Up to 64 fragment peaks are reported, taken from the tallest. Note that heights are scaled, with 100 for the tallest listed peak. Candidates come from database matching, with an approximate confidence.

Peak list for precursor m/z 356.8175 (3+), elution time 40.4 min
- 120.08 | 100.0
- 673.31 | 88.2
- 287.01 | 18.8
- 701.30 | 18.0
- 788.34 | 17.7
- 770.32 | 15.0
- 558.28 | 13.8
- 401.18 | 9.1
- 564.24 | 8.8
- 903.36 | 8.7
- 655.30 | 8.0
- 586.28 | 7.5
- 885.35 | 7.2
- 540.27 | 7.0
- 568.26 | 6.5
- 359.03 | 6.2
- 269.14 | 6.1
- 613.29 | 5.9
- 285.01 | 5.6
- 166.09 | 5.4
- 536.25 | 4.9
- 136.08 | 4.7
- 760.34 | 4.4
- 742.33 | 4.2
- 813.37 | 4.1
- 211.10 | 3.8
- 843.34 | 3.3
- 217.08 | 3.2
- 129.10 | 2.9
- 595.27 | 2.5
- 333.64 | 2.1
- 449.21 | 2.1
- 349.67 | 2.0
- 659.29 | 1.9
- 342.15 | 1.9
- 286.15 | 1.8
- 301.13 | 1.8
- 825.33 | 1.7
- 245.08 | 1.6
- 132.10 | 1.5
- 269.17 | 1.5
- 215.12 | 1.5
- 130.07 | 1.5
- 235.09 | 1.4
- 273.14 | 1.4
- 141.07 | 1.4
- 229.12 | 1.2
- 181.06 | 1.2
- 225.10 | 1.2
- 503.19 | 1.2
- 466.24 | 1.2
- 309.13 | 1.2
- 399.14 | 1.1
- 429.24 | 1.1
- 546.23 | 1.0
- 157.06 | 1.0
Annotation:
- 166.09: y1
- 245.08: b2
- 401.18: b3
- 564.24: b4
- 701.30: b5
- 788.34: b6
- 903.36: b7
- 546.23: b4-H2O
- 342.15: b5-H2O++
- 770.32: b6-H2O
- 885.35: b7-H2O
- 217.08: a2
- 536.25: a4
- 673.31: a5
- 760.34: a6
- 225.10: HS internal
- 273.14: YH-CO internal
- 286.15: ER internal
- 301.13: YH internal
- 449.21: ERY internal
- 503.19: YHSD internal
- 586.28: ERYH internal
- 120.08: immonium F
- 136.08: immonium Y
Best candidate: DERYHSDF
Confidence: 99%
Close rivals: none
Theoretical neutral mass: 1067.4308 Da
Share of listed intensity explained: 72%
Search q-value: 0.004
From protein: Scaffold attachment factor B1 (SAFB, Q15424)
Protein positions: 733-740
Organism: Homo sapiens
Measured neutral mass: 1067.431 Da
Order not fixed by the main ion series: D1-E2

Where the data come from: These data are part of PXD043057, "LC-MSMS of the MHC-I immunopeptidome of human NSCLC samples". The sample under study is from Homo sapiens. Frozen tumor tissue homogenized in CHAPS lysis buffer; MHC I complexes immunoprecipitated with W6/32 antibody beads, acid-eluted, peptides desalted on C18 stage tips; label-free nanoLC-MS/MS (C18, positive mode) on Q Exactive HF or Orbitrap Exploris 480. Sample conditions: material: lung tumor tissue; clinical group: non-small cell lung carcinoma; extract: MHC class I immunoprecipitation (W6/32), eluted peptides. Note that the peptides were measured with no protease digestion.